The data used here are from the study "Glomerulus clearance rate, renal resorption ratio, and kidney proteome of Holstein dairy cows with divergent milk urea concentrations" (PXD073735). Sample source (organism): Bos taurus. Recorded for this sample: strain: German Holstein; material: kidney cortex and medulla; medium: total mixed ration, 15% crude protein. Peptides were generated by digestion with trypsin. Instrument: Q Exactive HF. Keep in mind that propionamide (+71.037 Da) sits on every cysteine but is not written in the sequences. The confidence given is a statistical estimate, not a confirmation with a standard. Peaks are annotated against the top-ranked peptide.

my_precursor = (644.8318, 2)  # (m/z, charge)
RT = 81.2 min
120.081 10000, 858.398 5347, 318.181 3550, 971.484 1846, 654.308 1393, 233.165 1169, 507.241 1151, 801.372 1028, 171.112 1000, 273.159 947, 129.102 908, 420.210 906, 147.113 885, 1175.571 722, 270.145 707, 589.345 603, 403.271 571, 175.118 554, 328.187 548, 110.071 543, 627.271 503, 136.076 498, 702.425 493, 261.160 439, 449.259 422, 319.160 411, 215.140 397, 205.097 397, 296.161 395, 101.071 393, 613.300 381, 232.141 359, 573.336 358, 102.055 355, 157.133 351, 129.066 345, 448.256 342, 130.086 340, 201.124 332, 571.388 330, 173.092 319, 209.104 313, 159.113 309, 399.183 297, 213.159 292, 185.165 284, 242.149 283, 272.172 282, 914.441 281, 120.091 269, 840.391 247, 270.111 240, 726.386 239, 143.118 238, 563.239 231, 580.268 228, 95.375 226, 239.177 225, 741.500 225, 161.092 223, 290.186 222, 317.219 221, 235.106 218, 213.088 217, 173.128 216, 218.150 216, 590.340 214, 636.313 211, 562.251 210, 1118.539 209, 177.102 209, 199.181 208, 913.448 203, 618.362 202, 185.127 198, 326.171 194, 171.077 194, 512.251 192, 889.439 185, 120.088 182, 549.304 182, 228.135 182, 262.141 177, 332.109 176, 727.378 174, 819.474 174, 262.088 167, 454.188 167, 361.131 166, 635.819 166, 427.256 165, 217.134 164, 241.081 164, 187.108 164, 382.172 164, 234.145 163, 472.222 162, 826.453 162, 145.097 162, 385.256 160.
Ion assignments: [(147.113, "y1 +K"), (262.141, "y2 +D"), (319.160, "y3 +G"), (420.210, "y4 +T"), (507.241, "y5 +S"), (654.308, "y6 +F"), (801.372, "y7 +F"), (858.398, "y8 +G"), (971.484, "y9 +L"), (1118.539, "y10 +F"), (1175.571, "y11 +G"), (171.112, "b2 +LG"), (318.181, "b3 +F"), (129.102, "y1-H2O"), (130.086, "y1-NH3"), (840.391, "y8-H2O"), (143.118, "a2"), (290.186, "a3"), (635.819, "precursor-H2O++"), (636.313, "precursor-NH3++"), (177.102, "internal-GF-CO"), (205.097, "internal-GF"), (233.165, "internal-FL-CO"), (235.106, "internal-FS"), (261.160, "internal-FL"), (120.081, "imm(F)")]
Putative peptide: LGFLGFFSTGDK [0.99]
Formula: C62H89N13O17; Calculated monoisotopic mass: 1287.6499 Da; Mass error: -0.7 ppm; Intensity explained: 61%; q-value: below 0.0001; Protein match: Carboxylic ester hydrolase (CES3, F1MI11); Protein positions: 183-194; Species: Bos taurus; Residues the ladder does not order: none